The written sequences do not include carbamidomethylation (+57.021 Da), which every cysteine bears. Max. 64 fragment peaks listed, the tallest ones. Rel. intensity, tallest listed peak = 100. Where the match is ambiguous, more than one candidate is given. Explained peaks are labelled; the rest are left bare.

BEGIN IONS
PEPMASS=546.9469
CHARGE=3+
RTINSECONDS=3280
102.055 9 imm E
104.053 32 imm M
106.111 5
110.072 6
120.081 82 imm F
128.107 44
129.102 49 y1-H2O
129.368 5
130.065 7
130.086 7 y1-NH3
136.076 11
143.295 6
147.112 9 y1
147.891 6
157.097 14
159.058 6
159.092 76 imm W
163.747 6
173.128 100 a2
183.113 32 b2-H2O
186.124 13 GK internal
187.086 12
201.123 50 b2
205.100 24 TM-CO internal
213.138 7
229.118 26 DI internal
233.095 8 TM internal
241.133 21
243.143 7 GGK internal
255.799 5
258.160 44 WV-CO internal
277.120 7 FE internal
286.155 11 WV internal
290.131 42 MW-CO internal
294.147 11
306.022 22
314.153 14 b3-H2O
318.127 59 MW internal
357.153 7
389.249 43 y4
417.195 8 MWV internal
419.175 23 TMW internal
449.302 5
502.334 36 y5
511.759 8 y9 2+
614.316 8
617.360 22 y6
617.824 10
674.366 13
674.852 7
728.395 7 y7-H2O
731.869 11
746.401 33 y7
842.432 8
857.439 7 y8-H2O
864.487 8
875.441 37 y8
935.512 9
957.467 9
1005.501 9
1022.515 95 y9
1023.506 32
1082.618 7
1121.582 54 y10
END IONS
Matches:
1) VTMWVFEEDIGGKK [0.99]
Mods: none
Chemical formula: C75H115N17O22S
Calculated mass: 1637.8123 Da
Error: +4.0 ppm
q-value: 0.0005
Protein: Glycerol-3-phosphate dehydrogenase [NAD(+)], cytoplasmic (GPD1, P21695)
Location: 36-49
Protein's organism: Homo sapiens
Precursor neutral mass: 1637.819 Da
Order taken from the database: V1-T2, M3-W4, G11-K13

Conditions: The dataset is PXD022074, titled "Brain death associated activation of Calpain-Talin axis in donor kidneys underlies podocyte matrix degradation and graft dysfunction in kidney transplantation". Sampled organism(s): Homo sapiens. Conditions of this sample: run type: fraction series; material: kidney cortex biopsy, pooled; fraction: gel slice 16. Digested with trypsin. The experiment used Q Exactive HF as its mass spectrometer.